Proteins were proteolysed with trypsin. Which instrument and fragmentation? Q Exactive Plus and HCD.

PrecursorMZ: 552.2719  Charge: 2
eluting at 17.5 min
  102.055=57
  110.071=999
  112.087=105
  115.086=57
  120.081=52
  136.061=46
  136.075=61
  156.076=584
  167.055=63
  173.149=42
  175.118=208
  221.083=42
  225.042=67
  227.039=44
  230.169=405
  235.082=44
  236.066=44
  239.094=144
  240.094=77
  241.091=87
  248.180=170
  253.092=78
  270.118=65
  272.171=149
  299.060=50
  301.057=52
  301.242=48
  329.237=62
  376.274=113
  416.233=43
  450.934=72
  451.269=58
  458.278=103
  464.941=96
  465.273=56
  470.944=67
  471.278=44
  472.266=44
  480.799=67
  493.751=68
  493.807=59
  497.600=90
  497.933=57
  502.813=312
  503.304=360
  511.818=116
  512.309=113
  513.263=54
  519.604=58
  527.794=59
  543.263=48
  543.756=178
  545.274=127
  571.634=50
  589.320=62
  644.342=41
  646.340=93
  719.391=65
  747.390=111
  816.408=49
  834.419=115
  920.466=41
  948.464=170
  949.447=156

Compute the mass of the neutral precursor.
From (m/z − 1.00728) × 2 we get 1102.529 Da.

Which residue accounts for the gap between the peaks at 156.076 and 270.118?
The spacing of 114.042 matches asparagine (N), whose residue mass is 114.043.

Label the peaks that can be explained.
156.08  y1+
270.12  y2+
329.24  b1+
458.28  b2+
589.32  b3+
646.34  b4+
747.39  b5+
834.42  b6+
948.46  b7+
253.09  y2-NH3+
816.41  b6-H2O+
301.24  a1+
719.39  a5+
920.47  a7+
543.26  p-H2O++
543.76  p-NH3++
102.06  immonium E
110.07  immonium H
230.17  intact tag

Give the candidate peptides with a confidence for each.
(+229.16)-VEMGTSNH, near certain, 99%

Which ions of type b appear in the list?
b1, b2, b3, b4, b5, b6 and b7.

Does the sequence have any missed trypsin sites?
No missed sites.